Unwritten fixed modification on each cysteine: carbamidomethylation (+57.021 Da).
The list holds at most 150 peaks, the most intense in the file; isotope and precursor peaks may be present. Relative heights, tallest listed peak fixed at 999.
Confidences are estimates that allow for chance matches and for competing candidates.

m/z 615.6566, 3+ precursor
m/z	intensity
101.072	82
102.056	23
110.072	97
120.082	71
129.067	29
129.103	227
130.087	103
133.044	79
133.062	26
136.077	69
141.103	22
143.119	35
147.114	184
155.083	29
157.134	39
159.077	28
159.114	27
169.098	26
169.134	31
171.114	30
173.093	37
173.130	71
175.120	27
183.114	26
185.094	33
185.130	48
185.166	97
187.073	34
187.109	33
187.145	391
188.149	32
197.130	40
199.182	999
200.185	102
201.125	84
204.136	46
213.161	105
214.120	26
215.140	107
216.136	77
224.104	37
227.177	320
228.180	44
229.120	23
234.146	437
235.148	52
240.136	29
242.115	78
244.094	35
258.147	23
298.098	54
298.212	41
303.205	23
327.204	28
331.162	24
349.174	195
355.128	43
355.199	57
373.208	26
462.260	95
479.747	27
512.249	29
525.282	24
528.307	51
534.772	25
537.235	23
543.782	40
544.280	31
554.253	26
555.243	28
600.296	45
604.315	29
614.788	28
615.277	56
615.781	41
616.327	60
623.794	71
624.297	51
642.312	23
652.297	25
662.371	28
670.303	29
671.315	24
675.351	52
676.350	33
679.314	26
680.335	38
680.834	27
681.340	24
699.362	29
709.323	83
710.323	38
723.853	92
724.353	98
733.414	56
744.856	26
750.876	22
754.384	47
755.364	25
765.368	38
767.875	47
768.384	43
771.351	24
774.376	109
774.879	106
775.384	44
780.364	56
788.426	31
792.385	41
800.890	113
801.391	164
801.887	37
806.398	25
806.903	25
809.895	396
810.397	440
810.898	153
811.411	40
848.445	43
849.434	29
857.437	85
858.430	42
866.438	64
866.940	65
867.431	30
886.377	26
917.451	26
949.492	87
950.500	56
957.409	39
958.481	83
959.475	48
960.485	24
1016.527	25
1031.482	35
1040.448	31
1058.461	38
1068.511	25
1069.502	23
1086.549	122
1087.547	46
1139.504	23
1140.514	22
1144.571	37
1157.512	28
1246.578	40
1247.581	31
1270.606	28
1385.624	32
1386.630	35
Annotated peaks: y1 +K (147.114), y2 +S (234.146), y3 +D (349.174), y4 +I (462.260), y6 +TV (662.371), y7 +A (733.414), y8 +D (848.445), y9 +T (949.492), y10 +H (1086.549), y10++ (543.782), y11 +C (1246.578), y11++ (623.794), y12++ +L (680.335), y13++ +S (723.853), y14++ +T (774.376), y15++ +A (809.895), y16++ +I (866.438), b2 +II (227.177), b3 +A (298.212), y1-H2O (129.103), y1-NH3 (130.087), y2-H2O (216.136), y3-H2O (331.162), y10-H2O++ (534.772), y14-H2O++ (765.368), y15-H2O++ (800.890), y16-H2O++ (857.437), a2 (199.182), int AT-H2O (155.083), int IA-CO (157.134), int DA-CO (159.077), int AT (173.093), int SL-CO (173.130), int SL-H2O (183.114), int IA (185.130), int VI-CO (185.166), int DA (187.073), int SL (201.125), int VI (213.161), int ID (229.120), int CH (298.098), int IATS (373.208), Imm-H (110.072), Imm-C(cam) (133.044), a2 M+1 (200.185), b2 M+1 (228.180), y2 M+1 (235.148), y10++ M+1 (544.280), y11++ M+1 (624.297), y12++ M+1 (680.834), y12++ M+2 (681.340), y13++ M+1 (724.353), y14++ M+1 (774.879), y14++ M+2 (775.384), y15-H2O++ M+1 (801.391), y15-H2O++ M+2 (801.887), y15++ M+1 (810.397), y15++ M+2 (810.898), y16++ M+1 (866.940), y9 M+1 (950.500), y10 M+1 (1087.547), y11 M+1 (1247.581)
First choice: IIATSLCHTDATVIDSK, 99%
Modifications: only the fixed ones
Calculated monoisotopic mass: 1843.9350 Da
Share of listed intensity explained: 65%
Backbone bonds with an ion: 15 of 16
Precursor neutral mass: 1843.948 Da
Residues the ladder does not order: T12-V13

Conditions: Sample from Homo sapiens. The sample: method: Q Exactive, LC-MS/MS. Fragmentation | HCD.